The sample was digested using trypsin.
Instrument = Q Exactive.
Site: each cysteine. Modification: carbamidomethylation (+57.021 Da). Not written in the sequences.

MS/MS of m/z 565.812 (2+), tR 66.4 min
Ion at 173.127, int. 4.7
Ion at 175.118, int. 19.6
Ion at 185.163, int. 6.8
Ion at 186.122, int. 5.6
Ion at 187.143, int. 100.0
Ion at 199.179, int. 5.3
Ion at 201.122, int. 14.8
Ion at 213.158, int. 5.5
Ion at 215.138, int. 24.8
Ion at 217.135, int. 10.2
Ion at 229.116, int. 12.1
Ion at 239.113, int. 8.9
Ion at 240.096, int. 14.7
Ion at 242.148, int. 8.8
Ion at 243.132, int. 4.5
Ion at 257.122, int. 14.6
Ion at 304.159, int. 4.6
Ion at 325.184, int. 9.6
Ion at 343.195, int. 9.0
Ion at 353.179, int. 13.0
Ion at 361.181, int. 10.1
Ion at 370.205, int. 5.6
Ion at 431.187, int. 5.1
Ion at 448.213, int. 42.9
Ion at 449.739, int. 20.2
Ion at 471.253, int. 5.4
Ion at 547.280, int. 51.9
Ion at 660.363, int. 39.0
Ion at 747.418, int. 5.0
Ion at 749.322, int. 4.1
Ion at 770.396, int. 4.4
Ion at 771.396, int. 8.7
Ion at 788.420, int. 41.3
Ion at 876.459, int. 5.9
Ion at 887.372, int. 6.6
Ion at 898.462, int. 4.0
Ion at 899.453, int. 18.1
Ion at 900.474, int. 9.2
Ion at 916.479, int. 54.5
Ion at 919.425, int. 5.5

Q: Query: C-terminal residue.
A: Arginine, R.

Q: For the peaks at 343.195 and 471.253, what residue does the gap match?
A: For a gap of 128.058, the match is glutamine (Q), with residue mass 128.059.

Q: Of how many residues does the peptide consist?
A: The peptide is 10 residues long.

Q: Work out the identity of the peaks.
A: 175.118 y1; 304.159 y2; 361.181 y3; 448.213 y4; 547.280 y5; 660.363 y6; 788.420 y7; 916.479 y8; 215.138 b2; 343.195 b3; 471.253 b4; 431.187 y4-NH3; 771.396 y7-NH3; 898.462 y8-H2O; 899.453 y8-NH3; 449.739 y8-H2O^2+; 325.184 b3-H2O; 187.143 a2; 185.163 internal IV-CO; 213.158 internal IV; 242.148 internal IQ; 257.122 internal QQ; 370.205 internal IQQ

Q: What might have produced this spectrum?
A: TIQQIVSGER
Confidence: 99%

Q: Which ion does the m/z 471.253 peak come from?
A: The ion b4 accounts for m/z 471.253: the first 4 residues (TIQQ), charge 1+.

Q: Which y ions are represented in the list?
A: y1, y2, y3, y4, y5, y6, y7 and y8.